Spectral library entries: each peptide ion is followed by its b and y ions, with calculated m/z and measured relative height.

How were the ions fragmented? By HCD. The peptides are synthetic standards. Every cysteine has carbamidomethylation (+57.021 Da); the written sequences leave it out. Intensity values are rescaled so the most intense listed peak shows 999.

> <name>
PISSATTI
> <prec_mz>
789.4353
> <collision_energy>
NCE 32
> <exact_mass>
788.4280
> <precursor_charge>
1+
211.14: 909 <b2>
233.15: 170 <y2>
298.18: 999 <b3>
334.20: 80 <y3>
385.21: 410 <b4>
456.25: 480 <b5>
557.29: 290 <b6>

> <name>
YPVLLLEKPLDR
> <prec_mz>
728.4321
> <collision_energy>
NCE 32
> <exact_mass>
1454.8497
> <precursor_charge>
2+
175.12: 380 <y1>
261.12: 509 <b2>
290.15: 30 <y2>
360.19: 430 <b3>
403.23: 10 <y3>
435.76: 50 <y7++>
473.28: 360 <b4>
492.30: 100 <y8++>
500.28: 450 <y4>
548.84: 260 <y9++>
586.36: 190 <b5>
598.37: 90 <y10++>
628.38: 549 <y5>
646.90: 629 <y11++>
699.44: 70 <b6>
757.42: 699 <y6>
828.49: 50 <b7>
870.50: 999 <y7>
956.58: 30 <b8>
983.59: 909 <y8>
1096.67: 669 <y9>
1195.74: 430 <y10>
1281.75: 30 <b11>
1292.79: 50 <y11>

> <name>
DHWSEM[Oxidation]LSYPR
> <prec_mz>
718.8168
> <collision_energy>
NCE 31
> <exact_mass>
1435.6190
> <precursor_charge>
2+
175.12: 20 <y1>
253.09: 999 <b2>
272.17: 110 <y2>
435.24: 50 <y3>
439.17: 250 <b3>
522.27: 70 <y4>
526.20: 40 <b4>
592.77: 20 <y9++>
635.35: 50 <y5>
655.25: 20 <b5>
661.30: 100 <y10++>
782.39: 50 <y6>
802.28: 20 <b6>
911.43: 60 <y7>
915.37: 20 <b7>
998.46: 270 <y8>
1184.54: 260 <y9>